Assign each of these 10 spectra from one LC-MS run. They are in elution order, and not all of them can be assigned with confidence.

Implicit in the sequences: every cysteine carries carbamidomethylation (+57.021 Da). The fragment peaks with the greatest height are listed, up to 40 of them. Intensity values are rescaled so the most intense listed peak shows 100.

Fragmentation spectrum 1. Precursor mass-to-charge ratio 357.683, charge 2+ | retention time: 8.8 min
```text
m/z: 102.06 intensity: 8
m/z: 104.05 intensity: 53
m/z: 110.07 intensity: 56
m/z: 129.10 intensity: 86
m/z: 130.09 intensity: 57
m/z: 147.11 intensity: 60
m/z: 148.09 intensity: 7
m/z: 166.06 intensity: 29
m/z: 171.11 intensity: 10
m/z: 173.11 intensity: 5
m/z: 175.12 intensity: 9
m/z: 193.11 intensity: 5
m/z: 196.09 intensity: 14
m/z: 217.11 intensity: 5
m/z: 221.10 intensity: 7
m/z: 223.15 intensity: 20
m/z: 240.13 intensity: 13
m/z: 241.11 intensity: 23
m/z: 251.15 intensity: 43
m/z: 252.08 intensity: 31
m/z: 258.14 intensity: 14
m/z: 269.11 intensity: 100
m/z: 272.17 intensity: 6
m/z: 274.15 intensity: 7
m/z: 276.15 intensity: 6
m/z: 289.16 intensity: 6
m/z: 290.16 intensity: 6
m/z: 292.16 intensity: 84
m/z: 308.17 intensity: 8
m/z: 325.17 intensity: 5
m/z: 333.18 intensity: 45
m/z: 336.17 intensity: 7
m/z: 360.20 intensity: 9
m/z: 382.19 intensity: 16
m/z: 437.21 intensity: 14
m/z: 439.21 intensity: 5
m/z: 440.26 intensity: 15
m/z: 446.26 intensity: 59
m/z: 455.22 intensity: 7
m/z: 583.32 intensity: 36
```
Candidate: (pyro)-QRGGGEK, 30%
Fragment ions: immonium E = 102.06, y1-H2O = 129.10, y1-NH3 = 130.09, y1 = 147.11, y2-H2O = 258.14, y2 = 276.15, b3 = 325.17, y3 = 333.18, b4 = 382.19, b5 = 439.21

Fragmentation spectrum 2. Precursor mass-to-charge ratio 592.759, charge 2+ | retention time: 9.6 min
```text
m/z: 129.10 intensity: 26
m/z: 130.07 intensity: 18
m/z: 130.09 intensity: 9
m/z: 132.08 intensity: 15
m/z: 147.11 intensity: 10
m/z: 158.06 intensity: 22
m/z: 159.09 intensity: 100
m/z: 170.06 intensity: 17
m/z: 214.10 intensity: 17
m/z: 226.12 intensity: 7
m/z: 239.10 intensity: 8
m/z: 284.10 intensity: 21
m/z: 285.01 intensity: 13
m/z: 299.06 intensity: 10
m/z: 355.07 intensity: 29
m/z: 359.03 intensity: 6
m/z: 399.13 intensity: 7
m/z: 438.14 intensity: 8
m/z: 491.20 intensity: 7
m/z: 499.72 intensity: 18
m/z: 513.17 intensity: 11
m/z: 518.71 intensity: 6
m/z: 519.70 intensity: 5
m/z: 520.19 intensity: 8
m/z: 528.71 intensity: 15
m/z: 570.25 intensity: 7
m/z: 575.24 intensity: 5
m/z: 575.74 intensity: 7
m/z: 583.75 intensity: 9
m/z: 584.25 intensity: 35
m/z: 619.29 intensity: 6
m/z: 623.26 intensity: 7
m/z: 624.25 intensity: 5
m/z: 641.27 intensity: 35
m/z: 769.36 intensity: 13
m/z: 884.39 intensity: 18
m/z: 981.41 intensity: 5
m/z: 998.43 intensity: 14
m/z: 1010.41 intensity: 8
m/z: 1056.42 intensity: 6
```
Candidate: no confident match

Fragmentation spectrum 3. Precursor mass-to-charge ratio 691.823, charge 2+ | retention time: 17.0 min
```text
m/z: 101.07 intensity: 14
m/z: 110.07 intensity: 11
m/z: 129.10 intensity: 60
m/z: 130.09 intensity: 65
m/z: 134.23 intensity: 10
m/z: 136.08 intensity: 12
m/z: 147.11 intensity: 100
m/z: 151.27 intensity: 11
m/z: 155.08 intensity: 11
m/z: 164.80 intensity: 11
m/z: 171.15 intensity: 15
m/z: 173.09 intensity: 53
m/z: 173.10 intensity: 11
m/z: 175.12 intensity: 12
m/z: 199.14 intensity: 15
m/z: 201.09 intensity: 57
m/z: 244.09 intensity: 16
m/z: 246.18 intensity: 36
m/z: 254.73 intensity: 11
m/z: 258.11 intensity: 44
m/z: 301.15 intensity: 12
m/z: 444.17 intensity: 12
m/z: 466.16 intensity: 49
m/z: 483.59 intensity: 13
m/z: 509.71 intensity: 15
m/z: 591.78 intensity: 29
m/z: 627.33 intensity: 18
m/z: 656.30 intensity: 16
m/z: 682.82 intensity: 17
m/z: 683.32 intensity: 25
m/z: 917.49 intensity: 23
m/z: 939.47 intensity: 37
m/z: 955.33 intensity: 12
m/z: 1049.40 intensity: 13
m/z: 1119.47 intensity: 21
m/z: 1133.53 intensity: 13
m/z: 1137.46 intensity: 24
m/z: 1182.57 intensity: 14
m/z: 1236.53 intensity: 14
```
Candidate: QEDAWMTQFVK, 55%
Fragment ions: a1 = 101.07, y1-H2O = 129.10, y1-NH3 = 130.09, y1 = 147.11, y2 = 246.18, b2 = 258.11, b4 = 444.17, precursor-H2O++ = 682.82, precursor-H2O++ isotope = 683.32, y7 = 939.47, b9-H2O = 1119.47, b9 = 1137.46, b10 = 1236.53

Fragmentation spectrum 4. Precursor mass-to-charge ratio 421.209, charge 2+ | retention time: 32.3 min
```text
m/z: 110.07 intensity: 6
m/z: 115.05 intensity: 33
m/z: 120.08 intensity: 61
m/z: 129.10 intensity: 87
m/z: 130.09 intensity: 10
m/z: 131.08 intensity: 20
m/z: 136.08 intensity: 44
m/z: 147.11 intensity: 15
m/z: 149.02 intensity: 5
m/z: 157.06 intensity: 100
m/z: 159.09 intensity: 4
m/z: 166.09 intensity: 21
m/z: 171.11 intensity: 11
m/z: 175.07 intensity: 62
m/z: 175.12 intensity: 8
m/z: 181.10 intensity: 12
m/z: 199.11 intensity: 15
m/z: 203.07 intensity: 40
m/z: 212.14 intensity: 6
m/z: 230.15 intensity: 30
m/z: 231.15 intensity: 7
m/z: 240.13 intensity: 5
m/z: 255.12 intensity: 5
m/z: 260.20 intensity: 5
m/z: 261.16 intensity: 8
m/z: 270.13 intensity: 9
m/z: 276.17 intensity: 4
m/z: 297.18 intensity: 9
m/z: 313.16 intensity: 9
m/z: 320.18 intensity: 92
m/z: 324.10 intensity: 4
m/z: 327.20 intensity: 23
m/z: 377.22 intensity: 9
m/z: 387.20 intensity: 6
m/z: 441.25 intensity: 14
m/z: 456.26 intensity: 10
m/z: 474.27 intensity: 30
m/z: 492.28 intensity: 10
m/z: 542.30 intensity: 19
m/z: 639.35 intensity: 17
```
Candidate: SDPTKFF, 90%
Formula: C40H56N8O12 | Calculated monoisotopic mass: 840.4018 Da
Fragment ions: immonium F = 120.08, y1 = 166.09, a2 = 175.07, b2 = 203.07, y2 = 313.16, y5++ = 320.18, PTK internal = 327.20, TKF internal = 377.22, y3 = 441.25, PTKF internal = 474.27, y4 = 542.30, y5 = 639.35

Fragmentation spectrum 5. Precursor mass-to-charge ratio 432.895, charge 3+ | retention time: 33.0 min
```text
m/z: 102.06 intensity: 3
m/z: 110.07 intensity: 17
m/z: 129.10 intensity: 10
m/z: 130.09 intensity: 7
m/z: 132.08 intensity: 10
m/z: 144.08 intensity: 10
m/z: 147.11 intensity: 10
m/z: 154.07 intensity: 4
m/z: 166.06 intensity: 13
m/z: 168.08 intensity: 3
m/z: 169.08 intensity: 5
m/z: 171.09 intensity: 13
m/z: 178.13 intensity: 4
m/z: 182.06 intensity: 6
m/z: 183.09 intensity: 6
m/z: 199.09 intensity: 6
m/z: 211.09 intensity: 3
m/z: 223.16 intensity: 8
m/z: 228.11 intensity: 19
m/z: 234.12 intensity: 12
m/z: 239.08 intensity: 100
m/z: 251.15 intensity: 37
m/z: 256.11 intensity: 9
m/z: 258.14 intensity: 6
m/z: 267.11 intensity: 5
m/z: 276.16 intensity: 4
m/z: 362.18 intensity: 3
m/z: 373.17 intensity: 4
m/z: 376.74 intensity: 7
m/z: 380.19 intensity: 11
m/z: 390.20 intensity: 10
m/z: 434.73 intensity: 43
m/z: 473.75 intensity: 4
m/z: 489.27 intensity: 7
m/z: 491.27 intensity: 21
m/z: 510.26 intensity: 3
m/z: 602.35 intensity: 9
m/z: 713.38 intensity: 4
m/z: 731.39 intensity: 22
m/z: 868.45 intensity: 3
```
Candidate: unknown

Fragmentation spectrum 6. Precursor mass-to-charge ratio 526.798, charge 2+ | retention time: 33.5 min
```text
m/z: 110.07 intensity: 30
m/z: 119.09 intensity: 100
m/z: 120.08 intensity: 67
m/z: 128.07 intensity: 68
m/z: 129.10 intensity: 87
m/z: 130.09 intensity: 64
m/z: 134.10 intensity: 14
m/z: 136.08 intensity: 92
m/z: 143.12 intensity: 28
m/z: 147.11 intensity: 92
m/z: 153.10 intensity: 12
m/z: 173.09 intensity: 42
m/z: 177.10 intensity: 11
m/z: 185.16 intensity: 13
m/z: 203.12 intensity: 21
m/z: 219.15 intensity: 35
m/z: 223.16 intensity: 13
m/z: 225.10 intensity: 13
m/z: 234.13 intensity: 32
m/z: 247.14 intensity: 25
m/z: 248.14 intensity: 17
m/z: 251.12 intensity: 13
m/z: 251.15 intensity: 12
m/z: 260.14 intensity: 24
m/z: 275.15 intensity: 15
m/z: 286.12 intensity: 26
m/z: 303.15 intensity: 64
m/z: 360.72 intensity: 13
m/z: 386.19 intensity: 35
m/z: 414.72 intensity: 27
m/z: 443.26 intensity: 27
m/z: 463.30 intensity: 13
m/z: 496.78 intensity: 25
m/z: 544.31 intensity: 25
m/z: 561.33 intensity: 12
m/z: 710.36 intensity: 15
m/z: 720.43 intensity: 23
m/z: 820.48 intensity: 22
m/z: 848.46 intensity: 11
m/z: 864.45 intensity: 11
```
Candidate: no confident match

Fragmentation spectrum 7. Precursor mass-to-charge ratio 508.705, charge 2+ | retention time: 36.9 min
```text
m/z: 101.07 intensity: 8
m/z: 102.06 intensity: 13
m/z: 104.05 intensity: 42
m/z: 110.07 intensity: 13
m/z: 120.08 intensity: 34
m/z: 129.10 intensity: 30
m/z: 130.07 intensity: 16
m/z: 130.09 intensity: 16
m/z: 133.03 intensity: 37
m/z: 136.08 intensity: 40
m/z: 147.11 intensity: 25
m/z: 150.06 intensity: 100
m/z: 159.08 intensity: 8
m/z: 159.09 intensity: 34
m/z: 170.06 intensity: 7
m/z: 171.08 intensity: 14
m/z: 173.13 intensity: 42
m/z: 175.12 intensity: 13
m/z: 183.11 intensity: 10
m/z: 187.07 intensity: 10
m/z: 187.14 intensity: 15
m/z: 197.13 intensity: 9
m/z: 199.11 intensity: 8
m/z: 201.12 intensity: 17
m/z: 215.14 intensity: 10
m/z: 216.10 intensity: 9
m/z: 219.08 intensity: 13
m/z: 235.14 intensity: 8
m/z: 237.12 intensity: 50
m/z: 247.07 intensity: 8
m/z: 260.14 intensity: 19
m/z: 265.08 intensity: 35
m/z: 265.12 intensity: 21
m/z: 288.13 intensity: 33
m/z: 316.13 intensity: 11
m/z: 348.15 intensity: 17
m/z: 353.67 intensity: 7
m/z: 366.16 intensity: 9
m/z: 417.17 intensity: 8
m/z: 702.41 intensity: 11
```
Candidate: TYTWEADM, 50%
Fragment ions: immonium E = 102.06, immonium M = 104.05, immonium Y = 136.08, y1 = 150.06, AD-CO internal = 159.08, immonium W = 159.09, AD internal = 187.07, a2 = 237.12, y2-H2O = 247.07, TW-CO internal = 260.14, y2 = 265.08, b2 = 265.12, TW internal = 288.13, WE internal = 316.13, b3-H2O = 348.15, b3 = 366.16

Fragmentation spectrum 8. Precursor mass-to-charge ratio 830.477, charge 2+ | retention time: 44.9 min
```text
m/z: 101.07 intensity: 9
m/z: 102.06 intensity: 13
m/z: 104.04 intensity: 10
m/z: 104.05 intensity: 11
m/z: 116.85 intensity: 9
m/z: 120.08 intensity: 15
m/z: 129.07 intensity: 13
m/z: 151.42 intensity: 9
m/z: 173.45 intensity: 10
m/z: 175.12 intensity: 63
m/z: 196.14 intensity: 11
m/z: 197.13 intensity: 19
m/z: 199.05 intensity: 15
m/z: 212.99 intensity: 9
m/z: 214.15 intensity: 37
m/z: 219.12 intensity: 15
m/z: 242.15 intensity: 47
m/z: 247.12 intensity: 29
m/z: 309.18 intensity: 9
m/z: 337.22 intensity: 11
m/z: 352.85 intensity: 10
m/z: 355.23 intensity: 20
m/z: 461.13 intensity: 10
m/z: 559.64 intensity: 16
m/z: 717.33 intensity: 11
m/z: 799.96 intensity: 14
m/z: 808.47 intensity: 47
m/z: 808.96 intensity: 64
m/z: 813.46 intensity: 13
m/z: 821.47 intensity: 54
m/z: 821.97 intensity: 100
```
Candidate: unassigned

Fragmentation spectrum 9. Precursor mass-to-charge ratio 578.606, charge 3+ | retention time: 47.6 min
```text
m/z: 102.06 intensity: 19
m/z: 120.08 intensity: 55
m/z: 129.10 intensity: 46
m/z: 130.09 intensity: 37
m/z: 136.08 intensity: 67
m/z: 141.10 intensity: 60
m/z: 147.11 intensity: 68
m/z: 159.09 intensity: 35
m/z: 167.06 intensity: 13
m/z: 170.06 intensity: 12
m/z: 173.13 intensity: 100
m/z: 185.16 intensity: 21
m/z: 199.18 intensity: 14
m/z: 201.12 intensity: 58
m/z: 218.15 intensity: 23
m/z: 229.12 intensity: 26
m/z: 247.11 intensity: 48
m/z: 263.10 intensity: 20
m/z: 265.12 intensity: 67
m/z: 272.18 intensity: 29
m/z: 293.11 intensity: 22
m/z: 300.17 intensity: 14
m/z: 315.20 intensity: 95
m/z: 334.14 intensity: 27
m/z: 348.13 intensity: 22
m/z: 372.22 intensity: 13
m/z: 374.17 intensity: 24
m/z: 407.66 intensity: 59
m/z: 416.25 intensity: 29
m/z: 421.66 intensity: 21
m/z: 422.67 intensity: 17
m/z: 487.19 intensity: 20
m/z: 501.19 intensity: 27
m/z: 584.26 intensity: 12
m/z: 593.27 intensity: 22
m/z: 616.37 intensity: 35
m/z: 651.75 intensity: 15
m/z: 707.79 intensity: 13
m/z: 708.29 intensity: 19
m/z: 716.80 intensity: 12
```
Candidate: no reliable match

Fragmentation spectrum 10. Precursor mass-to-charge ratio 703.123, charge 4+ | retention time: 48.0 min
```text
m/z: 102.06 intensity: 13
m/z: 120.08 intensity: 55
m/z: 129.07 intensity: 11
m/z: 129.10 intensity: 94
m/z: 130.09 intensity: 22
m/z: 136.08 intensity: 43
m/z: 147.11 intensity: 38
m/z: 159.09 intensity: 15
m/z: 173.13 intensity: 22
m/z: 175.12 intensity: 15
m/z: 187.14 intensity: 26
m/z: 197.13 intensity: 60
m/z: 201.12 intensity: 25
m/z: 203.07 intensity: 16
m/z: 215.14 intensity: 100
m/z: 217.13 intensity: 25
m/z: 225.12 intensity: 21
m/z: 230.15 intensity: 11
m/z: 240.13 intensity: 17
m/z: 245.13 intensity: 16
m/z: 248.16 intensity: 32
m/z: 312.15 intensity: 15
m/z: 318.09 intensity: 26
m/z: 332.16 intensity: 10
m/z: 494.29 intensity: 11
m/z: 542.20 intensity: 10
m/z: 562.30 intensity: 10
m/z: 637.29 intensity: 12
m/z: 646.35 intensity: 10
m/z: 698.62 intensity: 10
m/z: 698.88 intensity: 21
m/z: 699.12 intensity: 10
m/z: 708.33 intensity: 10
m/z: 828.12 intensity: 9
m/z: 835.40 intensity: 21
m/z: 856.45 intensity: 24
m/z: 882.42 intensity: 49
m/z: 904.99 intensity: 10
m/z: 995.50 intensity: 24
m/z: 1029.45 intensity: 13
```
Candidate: unassigned

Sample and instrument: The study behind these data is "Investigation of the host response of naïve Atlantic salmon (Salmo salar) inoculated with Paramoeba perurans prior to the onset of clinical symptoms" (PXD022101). The sample comes from Salmo salar. Serum diluted in Tris/SDS buffer, reduced with DTT, FASP clean-up, iodoacetamide alkylation, trypsin digestion, C18 StageTip desalting; 60 min C18 nanoLC gradient, Q Exactive data-dependent top-12 HCD, label-free. Sample details: material: blood serum. Protein digestion was performed with trypsin. Fragmentation was carried out by HCD, with Q Exactive as the instrument.